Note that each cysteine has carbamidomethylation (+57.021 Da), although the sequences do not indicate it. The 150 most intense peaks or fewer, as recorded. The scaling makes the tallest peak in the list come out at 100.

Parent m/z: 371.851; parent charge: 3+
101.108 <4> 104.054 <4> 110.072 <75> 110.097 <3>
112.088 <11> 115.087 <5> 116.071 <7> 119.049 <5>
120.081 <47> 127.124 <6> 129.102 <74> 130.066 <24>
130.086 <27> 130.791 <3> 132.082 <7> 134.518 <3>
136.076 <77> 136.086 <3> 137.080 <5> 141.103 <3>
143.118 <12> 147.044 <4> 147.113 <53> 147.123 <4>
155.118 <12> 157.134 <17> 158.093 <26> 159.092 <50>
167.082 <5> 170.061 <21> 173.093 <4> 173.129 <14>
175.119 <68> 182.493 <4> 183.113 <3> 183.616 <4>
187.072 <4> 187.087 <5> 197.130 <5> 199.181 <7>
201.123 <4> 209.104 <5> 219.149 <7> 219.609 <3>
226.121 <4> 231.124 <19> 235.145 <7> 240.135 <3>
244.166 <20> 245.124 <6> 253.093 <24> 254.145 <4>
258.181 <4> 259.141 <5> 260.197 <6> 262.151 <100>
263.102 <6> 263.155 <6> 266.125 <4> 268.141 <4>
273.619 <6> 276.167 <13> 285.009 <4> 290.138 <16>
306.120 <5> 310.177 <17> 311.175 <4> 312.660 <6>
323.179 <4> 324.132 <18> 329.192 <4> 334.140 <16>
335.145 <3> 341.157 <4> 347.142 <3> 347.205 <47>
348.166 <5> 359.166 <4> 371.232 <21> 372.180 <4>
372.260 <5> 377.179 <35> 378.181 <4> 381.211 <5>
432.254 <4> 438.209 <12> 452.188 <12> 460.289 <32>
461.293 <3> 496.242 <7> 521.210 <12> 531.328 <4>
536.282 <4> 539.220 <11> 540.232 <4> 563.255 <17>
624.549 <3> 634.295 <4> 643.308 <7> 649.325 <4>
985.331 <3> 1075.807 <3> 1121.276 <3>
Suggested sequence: GKHDLWDSR
Estimated probability: 99%
Modifications: none | Chemical formula: C48H72N16O15 | Calculated monoisotopic mass: 1112.5363 Da | Backbone bonds with an ion: 6 of 8 | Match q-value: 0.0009 | Protein's organism: Neurospora crassa | Neutral mass: 1112.531 Da
Peak labels:
| m/z | ion |
|---|---|
| 262.151 | y2 |
| 110.072 | H immonium |
| 175.119 | y1 |
| 159.092 | W immonium |
| 377.179 | y3 |
| 158.093 | y1-NH3 |
| 563.255 | y4 |
| 438.209 | b4 |
| 112.088 | R-NH3 immonium |
| 263.155 | y2 13C |
| 273.619 | y4-NH3++ |
| 245.124 | y2-NH3 |
| 359.166 | y3-H2O |
| 378.181 | y3 13C |
| 101.108 | K immonium |
| 323.179 | b3 |
| 219.609 | b4++ |

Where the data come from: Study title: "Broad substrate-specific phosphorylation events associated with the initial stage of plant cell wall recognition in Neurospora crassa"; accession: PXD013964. Organism(s): Neurospora crassa. Conditions of this sample: strain: FGSC 2489; genotype: wild type; medium: Vogel's salts, pre-grown on 2% sucrose; treatment: D-galacturonic acid + L-rhamnose; dose: 1 mM each; time: 2 minute. Digestion enzyme: trypsin. Note that the instrument was Q Exactive.